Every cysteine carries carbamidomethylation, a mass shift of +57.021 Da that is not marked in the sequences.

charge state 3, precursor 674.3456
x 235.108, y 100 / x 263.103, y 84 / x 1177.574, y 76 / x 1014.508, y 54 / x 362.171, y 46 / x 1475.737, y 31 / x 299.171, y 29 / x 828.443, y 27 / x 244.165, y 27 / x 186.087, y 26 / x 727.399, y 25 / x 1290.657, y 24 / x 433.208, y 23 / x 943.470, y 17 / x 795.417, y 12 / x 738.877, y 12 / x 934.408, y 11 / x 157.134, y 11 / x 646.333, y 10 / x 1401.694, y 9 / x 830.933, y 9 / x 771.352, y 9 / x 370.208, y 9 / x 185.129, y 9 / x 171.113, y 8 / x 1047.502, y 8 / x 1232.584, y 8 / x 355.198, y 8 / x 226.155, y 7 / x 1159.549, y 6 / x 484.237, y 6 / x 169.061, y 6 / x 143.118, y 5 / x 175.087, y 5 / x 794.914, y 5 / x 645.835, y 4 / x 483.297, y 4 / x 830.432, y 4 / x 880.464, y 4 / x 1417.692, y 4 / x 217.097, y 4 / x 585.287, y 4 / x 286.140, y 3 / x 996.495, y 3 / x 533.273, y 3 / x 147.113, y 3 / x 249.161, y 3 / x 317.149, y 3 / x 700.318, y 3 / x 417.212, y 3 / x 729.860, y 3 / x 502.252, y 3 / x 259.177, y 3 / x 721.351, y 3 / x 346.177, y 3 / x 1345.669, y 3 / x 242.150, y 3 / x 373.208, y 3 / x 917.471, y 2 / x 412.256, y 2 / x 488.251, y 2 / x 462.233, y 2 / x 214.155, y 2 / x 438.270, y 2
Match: DFVAIGQLYADTPKEEPK (secure, 99%)
Calculated monoisotopic mass: 2020.0153 Da
Cleavages seen: 14 of 17
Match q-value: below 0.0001
Protein's organism: Sordaria macrospora
Measured neutral mass: 2020.015 Da
Order taken from the database: D1-F2, G6-Q7, P13-K14
Matched peaks:
x 235.108, y 100, label a2 / x 263.103, y 84, label b2 / x 1177.574, y 76, label y10 / x 1014.508, y 54, label y9 / x 362.171, y 46, label b3 / x 1475.737, y 31, label y13 / x 299.171, y 29, label internal IGQ / x 828.443, y 27, label y7 / x 244.165, y 27, label y2 / x 186.087, y 26, label internal GQ / x 727.399, y 25, label y6 / x 1290.657, y 24, label y11 / x 433.208, y 23, label b4 / x 943.470, y 17, label y8 / x 795.417, y 12, label unknown / x 738.877, y 12, label unknown / x 934.408, y 11, label unknown / x 157.134, y 11, label internal AI-CO / x 646.333, y 10, label unknown / x 1401.694, y 9, label y12-NH3 / x 830.933, y 9, label unknown / x 771.352, y 9, label unknown / x 370.208, y 9, label internal AIGQ / x 185.129, y 9, label internal AI / x 171.113, y 8, label internal VA / x 1047.502, y 8, label unknown / x 1232.584, y 8, label unknown / x 355.198, y 8, label y3-H2O / x 226.155, y 7, label y2-H2O / x 1159.549, y 6, label unknown / x 484.237, y 6, label y4-H2O / x 169.061, y 6, label unknown / x 143.118, y 5, label internal VA-CO / x 175.087, y 5, label unknown / x 794.914, y 5, label y14++ / x 645.835, y 4, label y11++ / x 483.297, y 4, label unknown / x 830.432, y 4, label y15++ / x 880.464, y 4, label unknown / x 1417.692, y 4, label unknown / x 217.097, y 4, label unknown / x 585.287, y 4, label unknown / x 286.140, y 3, label unknown / x 996.495, y 3, label y9-H2O / x 533.273, y 3, label unknown / x 147.113, y 3, label y1 / x 249.161, y 3, label unknown / x 317.149, y 3, label unknown / x 700.318, y 3, label unknown / x 417.212, y 3, label unknown / x 729.860, y 3, label y13-NH3++ / x 502.252, y 3, label y4 / x 259.177, y 3, label unknown / x 721.351, y 3, label unknown / x 346.177, y 3, label unknown / x 1345.669, y 3, label unknown / x 242.150, y 3, label internal QL / x 373.208, y 3, label y3 / x 917.471, y 2, label unknown / x 412.256, y 2, label internal IGQL / x 488.251, y 2, label unknown / x 462.233, y 2, label internal GQLY / x 214.155, y 2, label internal QL-CO / x 438.270, y 2, label unknown

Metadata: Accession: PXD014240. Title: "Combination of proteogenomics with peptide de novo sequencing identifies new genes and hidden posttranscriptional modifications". The sample analysed here came from Sordaria macrospora. Sample conditions: strain: R19027 (wild type); genotype: wild type; genome: PRJNA391581; material: mycelium; time: 7 days; medium: BMM liquid medium; method: trypsin digestion, pH 8. The sample was digested using trypsin.